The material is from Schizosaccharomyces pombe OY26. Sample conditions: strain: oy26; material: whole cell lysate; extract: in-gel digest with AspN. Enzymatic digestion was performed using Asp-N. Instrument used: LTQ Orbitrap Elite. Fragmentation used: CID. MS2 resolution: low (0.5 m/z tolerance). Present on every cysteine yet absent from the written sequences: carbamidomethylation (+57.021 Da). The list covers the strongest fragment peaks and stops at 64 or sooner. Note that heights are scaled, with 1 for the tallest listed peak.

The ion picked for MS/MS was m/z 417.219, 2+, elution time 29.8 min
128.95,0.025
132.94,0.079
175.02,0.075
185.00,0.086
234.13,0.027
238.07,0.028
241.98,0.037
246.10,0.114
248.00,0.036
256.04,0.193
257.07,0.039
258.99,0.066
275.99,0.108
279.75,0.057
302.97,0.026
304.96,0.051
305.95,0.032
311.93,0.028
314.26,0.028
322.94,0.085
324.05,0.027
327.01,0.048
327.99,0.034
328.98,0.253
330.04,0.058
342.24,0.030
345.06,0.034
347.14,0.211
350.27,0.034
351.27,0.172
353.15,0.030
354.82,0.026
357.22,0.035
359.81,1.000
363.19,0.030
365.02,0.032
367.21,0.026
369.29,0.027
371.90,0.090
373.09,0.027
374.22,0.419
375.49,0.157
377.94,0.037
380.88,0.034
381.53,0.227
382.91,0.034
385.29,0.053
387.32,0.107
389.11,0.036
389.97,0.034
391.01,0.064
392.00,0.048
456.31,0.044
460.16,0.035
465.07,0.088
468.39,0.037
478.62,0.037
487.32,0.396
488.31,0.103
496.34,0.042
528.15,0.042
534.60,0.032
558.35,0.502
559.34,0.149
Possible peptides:
#1 DCAIKAR (0.98)
PTMs: only the fixed ones
Theoretical neutral mass: 832.4225 Da
Explained intensity: 55%
Bond coverage: 6 of 6
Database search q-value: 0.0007
Taxon: Schizosaccharomyces pombe
Precursor neutral mass: 832.423 Da
Interpreted peaks: 175.02 [y1] | 246.10 [y2] | 374.22 [y3] | 487.32 [y4] | 558.35 [y5] | 359.81 [y6++] | 275.99 [b2] | 347.14 [b3] | 460.16 [b4] | 357.22 [y3-NH3] | 328.98 [b3-H2O] | 248.00 [a2] | 488.31 [y4 isotope] | 559.34 [y5 isotope]